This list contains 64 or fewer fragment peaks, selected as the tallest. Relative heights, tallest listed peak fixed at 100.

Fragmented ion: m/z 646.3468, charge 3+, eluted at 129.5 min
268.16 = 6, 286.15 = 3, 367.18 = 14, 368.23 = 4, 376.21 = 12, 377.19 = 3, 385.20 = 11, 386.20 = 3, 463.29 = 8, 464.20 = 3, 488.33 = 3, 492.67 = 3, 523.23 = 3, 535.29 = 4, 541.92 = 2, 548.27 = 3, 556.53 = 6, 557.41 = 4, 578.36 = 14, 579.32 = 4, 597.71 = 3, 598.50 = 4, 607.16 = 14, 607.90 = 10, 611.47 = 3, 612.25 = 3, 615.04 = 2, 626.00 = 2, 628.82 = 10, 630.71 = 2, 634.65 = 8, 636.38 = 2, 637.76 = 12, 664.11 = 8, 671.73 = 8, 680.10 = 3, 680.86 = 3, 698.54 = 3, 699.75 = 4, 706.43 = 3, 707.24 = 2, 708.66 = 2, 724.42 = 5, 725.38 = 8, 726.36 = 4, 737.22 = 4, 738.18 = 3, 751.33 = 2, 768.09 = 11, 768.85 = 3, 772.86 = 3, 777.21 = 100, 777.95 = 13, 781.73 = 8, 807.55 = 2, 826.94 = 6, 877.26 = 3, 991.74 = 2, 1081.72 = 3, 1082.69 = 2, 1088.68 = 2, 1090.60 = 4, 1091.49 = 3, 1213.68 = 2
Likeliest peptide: ALTVPELTQQMFDSK[+229.1629]
Match confidence: 0.99
Monoisotopic mass: 1936.0179 Da
Explained intensity: 62%
Bond coverage: 9 of 14
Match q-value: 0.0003
Observed mass: 1936.019 Da
Peak labels: y1 (376.21); y2 (463.29); y3 (578.36); y4 (725.38); y8 (1213.68); y9^2 (664.11); y11^2 (777.21); b3 (286.15); b4 (385.20); b6 (611.47); b7 (724.42); b10 (1081.72); b14^2 (781.73); y11-H2O^2 (768.09); b3-H2O (268.16); b4-H2O (367.18); b7-H2O (706.43); y8^2 or b11^2 (607.16); b12-H2O^2 or b12-NH3^2 (671.73); b4-H2O isotope (368.23); y1 isotope (377.19); b4 isotope (386.20); y3 isotope (579.32); y4 isotope (726.36); b10 isotope (1082.69)

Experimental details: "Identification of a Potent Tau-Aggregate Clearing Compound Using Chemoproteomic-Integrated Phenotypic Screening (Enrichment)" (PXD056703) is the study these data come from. Sample: Homo sapiens. Conditions of this sample: strain: SH-SY5Y; material: cell lysate; extract: streptavidin enrichment of probe-labelled proteins. Protein cleavage by trypsin. These are CID spectra acquired on Orbitrap Fusion Lumos. Fragment tolerance: 0.5 m/z.